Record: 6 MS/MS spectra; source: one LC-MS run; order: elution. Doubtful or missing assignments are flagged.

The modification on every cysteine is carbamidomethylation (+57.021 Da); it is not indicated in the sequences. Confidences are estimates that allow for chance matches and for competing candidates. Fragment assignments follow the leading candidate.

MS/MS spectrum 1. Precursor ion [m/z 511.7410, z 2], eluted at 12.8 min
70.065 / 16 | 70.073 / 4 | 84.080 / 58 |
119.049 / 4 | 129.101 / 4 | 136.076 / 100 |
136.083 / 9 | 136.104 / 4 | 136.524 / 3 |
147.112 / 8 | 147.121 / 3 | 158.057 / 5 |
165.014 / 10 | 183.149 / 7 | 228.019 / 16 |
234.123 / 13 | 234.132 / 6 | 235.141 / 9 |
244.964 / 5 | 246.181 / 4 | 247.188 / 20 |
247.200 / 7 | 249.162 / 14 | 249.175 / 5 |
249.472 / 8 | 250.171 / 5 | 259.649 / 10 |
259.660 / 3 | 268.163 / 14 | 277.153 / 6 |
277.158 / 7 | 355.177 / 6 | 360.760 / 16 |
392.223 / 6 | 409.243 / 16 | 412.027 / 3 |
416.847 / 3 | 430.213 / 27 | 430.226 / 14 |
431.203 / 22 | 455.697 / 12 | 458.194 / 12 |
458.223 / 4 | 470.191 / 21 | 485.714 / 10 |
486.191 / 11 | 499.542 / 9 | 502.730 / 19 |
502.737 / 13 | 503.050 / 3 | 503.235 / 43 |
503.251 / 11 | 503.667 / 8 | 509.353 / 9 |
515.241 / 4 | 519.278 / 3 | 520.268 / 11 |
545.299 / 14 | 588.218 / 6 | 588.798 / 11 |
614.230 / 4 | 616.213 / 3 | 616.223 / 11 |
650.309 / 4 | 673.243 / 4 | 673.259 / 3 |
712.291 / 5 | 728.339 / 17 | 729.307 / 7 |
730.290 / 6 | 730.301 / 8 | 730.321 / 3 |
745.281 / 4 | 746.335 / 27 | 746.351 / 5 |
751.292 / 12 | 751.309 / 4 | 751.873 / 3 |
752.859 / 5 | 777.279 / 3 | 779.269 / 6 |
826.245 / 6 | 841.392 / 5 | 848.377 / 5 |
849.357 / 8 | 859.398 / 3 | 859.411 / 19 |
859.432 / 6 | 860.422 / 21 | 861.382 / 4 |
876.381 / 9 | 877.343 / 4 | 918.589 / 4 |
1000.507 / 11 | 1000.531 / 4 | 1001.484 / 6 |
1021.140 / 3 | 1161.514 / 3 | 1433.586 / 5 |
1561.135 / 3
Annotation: 84.080 (K-NH3 immonium), 129.101 (y1-H2O), 136.076 (Y immonium), 147.112 (y1), 246.181 (y2), 249.162 (a2), 277.153 (b2), 392.223 (y3-NH3), 409.243 (y3), 430.213 (y7++), 502.737 (p-H2O++), 503.235 (p-NH3++), 520.268 (y4-H2O), 729.307 (y6-NH3), 746.335 (y6), 841.392 (y7-H2O), 848.377 (a7), 859.411 (y7), 860.422 (y7 isotope), 876.381 (b7)
ID: YLGEEYVK + a sodium ion in place of a proton (+21.982 Da) (site open)
ID confidence: 90%
Alternative assignments: none close

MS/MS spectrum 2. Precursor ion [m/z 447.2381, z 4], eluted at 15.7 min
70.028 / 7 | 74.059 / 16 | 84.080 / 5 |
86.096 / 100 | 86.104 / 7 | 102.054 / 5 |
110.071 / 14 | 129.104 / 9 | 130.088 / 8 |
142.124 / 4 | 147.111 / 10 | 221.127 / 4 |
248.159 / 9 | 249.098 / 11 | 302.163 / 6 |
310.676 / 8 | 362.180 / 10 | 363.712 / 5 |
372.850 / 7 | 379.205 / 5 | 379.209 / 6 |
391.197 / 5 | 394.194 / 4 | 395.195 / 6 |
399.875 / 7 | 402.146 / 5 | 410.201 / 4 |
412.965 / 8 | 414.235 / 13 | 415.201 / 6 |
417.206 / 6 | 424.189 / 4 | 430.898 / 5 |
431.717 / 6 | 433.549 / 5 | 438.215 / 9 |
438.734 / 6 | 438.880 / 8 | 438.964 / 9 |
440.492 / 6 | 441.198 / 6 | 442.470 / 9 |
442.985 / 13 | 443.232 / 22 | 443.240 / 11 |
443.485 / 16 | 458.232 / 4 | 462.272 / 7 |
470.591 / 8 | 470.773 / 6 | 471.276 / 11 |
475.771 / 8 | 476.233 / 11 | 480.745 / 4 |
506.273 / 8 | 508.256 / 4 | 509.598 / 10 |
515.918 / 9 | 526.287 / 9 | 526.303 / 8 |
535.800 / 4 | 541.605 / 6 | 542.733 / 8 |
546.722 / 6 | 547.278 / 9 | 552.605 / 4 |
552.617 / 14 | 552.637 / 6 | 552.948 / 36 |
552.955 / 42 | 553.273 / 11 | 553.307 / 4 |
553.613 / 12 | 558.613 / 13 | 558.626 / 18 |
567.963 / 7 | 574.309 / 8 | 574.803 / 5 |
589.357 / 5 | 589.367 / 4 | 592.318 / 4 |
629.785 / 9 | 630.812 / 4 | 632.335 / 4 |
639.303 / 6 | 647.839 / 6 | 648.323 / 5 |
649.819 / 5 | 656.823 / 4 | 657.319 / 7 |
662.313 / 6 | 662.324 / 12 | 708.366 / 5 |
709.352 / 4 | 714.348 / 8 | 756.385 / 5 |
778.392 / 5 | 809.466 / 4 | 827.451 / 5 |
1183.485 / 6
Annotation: 74.059 (y1++), 84.080 (K-NH3 immonium), 86.096 (L/I immonium), 102.054 (E immonium), 110.071 (H immonium), 130.088 (y1-NH3), 147.111 (y1), 248.159 (y2), 302.163 (b5++), 362.180 (b3-NH3), 363.712 (y6++), 379.209 (b3), 399.875 (b10+++), 414.235 (y7++), 415.201 (b7-NH3++), 438.215 (b11+++), 442.985 (p-NH3++++), 443.232 (p-NH3++++ isotope), 443.240 (p-NH3++++ isotope), 443.485 (p-NH3++++ 2nd isotope), 462.272 (y8-NH3++), 470.773 (y8++), 526.287 (y9-H2O++), 547.278 (b14+++), 589.357 (y5), 592.318 (y10++), 647.839 (y11++), 656.823 (b11++), 657.319 (b11++ isotope), 809.466 (y7-H2O), 827.451 (y7)
ID: LQHLE[Dehydrated]NELTHDIITK
ID confidence: 80%
Alternative assignments: LQHLENE[Dehydrated]LTHDIITK (prob. 10%)
The doubt is over which residue is modified.

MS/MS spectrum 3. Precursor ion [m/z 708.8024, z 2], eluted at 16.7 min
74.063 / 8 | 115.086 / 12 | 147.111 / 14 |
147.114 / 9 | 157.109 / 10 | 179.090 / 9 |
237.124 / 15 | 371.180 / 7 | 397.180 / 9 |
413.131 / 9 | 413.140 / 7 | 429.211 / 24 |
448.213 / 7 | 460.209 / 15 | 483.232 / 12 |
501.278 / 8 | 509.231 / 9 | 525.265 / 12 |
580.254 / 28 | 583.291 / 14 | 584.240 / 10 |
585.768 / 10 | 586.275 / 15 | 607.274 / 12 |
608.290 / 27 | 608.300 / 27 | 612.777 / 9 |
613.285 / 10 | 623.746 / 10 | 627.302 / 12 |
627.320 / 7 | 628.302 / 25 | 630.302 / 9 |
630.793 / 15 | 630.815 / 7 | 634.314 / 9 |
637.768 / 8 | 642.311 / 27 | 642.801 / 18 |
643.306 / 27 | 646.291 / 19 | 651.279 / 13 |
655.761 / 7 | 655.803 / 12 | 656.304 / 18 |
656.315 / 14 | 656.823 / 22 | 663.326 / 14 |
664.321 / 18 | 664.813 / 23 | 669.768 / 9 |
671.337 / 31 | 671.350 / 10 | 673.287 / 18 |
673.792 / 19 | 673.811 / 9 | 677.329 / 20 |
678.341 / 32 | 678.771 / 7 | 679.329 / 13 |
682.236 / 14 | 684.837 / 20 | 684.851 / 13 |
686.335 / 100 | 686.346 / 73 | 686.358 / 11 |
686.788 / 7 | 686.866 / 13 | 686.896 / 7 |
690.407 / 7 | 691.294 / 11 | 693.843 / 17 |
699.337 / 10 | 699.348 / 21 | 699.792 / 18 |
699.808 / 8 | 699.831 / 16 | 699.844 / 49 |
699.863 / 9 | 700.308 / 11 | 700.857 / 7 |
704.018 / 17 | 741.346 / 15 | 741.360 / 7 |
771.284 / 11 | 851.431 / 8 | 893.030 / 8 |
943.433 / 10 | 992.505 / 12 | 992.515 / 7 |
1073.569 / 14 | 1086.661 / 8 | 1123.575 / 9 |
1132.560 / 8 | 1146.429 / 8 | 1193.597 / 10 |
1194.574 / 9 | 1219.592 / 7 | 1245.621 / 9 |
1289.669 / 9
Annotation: no assignments
ID: unassigned

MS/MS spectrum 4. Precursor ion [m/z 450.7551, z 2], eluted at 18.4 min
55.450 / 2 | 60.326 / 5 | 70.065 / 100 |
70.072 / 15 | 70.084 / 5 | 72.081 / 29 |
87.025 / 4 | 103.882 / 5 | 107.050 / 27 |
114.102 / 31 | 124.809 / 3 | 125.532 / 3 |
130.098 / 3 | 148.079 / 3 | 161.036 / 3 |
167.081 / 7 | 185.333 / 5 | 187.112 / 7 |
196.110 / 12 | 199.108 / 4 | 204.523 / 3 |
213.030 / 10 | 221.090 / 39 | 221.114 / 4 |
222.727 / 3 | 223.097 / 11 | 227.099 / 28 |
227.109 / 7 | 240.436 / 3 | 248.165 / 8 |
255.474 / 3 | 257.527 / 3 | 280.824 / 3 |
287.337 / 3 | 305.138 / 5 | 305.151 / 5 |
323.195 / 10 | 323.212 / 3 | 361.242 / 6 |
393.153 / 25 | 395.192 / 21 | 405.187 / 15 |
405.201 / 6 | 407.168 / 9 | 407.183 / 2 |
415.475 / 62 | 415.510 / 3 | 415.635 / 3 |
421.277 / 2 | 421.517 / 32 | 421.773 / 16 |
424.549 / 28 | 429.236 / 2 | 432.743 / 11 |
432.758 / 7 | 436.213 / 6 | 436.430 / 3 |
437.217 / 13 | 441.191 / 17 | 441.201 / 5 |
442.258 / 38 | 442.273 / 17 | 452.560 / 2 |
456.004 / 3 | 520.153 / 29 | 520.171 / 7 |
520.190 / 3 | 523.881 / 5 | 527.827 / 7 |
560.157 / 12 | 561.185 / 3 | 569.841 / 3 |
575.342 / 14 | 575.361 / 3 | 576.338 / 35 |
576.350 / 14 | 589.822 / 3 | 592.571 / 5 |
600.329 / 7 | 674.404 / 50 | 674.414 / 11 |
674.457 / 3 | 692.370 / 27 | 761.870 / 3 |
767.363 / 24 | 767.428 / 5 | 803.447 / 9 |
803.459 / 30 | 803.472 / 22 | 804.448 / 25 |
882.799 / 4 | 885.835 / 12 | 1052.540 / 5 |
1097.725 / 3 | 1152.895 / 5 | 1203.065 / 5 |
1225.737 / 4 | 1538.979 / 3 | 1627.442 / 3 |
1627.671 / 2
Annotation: 70.065 (P immonium), 72.081 (V immonium), 199.108 (a2), 227.099 (b2), 248.165 (y2), 361.242 (y3), 429.236 (internal DVLT), 441.201 (b4), 575.342 (y5), 674.404 (y6), 803.447 (y7)
ID: PEVDVLTK
ID confidence: 70%
Alternative assignments: none close

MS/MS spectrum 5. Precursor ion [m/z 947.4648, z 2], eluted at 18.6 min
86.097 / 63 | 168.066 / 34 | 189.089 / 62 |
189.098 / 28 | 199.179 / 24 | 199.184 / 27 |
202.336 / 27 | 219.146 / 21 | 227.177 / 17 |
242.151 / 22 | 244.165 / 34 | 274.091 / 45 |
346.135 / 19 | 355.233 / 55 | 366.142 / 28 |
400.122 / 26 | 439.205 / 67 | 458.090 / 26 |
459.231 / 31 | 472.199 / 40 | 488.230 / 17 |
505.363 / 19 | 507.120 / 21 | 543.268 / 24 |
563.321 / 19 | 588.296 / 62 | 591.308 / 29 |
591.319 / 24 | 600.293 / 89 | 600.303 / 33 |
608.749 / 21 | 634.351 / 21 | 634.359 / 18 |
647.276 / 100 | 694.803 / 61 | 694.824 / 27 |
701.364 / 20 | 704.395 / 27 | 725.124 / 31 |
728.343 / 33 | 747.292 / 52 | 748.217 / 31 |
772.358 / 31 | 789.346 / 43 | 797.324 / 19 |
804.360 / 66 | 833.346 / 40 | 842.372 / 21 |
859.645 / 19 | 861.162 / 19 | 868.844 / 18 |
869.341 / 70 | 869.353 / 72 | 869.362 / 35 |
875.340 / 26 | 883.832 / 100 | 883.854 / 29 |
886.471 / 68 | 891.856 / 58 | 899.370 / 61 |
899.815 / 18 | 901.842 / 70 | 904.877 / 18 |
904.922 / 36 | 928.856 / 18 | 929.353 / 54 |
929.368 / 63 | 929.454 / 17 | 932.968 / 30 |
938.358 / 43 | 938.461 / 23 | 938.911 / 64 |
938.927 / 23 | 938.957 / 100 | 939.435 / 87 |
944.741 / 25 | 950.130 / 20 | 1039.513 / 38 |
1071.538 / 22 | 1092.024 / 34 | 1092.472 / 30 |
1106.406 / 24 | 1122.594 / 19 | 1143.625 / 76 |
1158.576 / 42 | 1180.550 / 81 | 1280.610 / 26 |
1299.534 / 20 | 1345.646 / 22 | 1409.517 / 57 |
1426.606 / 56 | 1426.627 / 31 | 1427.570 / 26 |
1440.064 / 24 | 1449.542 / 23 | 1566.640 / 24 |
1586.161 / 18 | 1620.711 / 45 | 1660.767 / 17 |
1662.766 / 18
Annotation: 86.097 (L/I immonium), 199.179 (a2), 227.177 (b2), 938.461 (p-H2O++), 938.957 (p-NH3++), 1071.538 (y11), 1158.576 (y12), 1426.606 (y14), 1660.767 (b16)
ID: LLLQMDSSATAYGSTVSK with a sodium ion in place of a proton (+21.982 Da) (unlocalised)
ID confidence: 40%
Alternative assignments: none close

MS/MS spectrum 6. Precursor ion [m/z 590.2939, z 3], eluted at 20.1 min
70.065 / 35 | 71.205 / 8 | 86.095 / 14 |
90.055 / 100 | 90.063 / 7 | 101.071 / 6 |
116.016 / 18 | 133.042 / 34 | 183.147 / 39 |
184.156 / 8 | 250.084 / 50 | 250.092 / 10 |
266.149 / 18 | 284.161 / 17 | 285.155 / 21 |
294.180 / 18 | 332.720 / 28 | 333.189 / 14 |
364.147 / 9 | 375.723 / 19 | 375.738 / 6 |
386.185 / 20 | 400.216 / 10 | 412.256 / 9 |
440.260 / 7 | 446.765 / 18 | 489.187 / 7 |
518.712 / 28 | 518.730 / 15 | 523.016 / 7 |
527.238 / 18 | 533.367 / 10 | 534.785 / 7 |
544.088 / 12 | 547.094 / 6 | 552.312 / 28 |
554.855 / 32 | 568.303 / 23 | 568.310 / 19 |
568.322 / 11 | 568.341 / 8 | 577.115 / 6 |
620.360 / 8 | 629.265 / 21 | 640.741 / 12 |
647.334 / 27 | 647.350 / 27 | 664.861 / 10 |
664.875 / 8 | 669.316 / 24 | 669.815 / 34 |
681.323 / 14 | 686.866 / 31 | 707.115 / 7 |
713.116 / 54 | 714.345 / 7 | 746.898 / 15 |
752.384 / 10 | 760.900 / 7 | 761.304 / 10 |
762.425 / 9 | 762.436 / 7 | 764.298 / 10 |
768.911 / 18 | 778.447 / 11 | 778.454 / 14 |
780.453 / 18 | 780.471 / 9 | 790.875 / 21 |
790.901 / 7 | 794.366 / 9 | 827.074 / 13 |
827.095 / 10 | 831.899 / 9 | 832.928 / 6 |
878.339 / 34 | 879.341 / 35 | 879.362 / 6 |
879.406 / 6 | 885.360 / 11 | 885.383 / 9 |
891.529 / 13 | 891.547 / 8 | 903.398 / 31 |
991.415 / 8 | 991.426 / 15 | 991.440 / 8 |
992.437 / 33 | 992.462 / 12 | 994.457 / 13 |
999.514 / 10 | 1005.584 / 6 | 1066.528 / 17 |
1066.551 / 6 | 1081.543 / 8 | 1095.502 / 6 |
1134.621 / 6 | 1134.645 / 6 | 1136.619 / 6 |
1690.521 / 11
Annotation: 70.065 (P immonium), 86.095 (L/I immonium), 90.055 (y1), 101.071 (Q immonium), 133.042 (C(cam) immonium), 250.084 (y2), 266.149 (b3-H2O), 284.161 (b3), 285.155 (internal GVQ), 386.185 (internal HTF), 568.310 (b6), 647.350 (b7-H2O), 686.866 (b13++), 764.298 (y6), 778.447 (b8), 831.899 (b15-NH3++), 878.339 (y7), 879.341 (y7 isotope), 891.529 (b9), 991.426 (y8), 1005.584 (b10), 1134.621 (b11)
ID: SPVGVQPILNEHTFCA
ID confidence: 99%
Alternative assignments: none close
Mass error: -0.9 ppm | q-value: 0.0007 | Residues whose order the peaks leave open: S1-V3, G4-Q6, P7-I8, H12-T13

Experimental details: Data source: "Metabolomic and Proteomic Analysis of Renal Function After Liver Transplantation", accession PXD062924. In terms of species, the sample is from Homo sapiens. Sample details: run type: pooled QC; method: iterative MS/MS, 4 µl injection, HSA/immunoglobulin depleted. Enzyme: trypsin. The technique used to fragment the peptides was CID.